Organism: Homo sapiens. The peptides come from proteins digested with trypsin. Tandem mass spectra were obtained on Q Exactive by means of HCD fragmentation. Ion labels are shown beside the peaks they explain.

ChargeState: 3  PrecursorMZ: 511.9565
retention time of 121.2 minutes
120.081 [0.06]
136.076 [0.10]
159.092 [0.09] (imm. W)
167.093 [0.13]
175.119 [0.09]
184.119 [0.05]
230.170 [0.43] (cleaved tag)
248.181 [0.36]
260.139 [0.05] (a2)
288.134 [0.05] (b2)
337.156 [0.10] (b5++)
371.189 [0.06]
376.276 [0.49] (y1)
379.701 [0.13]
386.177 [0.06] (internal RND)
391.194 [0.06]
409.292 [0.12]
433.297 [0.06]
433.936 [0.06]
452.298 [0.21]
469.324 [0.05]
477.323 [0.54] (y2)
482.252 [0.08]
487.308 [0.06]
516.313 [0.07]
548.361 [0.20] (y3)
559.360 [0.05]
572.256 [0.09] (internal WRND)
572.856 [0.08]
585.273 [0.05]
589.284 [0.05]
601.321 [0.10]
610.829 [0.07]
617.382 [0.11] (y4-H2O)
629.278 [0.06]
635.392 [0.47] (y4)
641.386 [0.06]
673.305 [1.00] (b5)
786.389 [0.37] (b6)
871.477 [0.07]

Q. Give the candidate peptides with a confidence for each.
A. TWRNDLISATK[+229.1629]
ID confidence: high